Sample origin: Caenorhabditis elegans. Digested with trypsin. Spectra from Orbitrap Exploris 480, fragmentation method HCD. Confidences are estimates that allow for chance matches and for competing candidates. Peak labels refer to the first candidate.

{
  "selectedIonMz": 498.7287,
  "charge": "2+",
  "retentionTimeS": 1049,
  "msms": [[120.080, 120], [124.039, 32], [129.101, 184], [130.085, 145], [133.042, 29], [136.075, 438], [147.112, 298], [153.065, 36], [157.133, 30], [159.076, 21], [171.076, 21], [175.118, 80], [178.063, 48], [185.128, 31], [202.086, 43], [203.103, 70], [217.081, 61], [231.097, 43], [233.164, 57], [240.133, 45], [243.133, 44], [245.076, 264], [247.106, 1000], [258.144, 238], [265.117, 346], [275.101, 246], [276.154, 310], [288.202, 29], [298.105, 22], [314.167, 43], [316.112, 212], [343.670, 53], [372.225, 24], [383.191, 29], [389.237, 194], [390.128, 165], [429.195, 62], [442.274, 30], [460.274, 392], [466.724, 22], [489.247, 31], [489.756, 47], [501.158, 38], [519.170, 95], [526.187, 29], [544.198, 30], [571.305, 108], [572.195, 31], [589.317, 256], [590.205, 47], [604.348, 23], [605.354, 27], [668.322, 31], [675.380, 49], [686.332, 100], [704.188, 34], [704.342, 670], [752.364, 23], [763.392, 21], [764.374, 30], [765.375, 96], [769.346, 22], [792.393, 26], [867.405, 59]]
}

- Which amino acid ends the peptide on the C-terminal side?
  Lysine, symbol K.

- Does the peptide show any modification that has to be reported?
  No, none to report.

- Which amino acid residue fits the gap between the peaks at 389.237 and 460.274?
  A residue mass of 71.037, that of alanine (A), matches the observed gap of 71.037.

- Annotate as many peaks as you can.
  * 147.112 = y1
* 276.154 = y2
* 389.237 = y3
* 460.274 = y4
* 589.317 = y5
* 704.342 = y6
* 867.405 = y7
* 129.101 = y1-H2O
* 130.085 = y1-NH3
* 258.144 = y2-H2O
* 571.305 = y5-H2O
* 686.332 = y6-H2O
* 343.670 = y6-H2O++
* 275.101 = b2-H2O
* 390.128 = b3-H2O
* 519.170 = b4-H2O
* 590.205 = b5-H2O
* 265.117 = a2
* 157.133 = internal-AL-CO
* 185.128 = internal-AL
* 217.081 = internal-DE-CO
* 243.133 = internal-LE
* 245.076 = internal-DE
* 314.167 = internal-EAL
* 316.112 = internal-DEA
* 429.195 = internal-DEAL
* 136.075 = immonium Y

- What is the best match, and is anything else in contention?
  EYDEALEK
Confidence: 99%

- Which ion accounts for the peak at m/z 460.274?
  m/z 460.274 represents y4, namely the last 4 residues (ALEK), charge 1+.

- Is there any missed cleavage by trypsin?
  Missed sites: 0.

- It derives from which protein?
  TPR_REGION domain-containing protein (ttc-37, Q9BKR2), residues 582 to 589.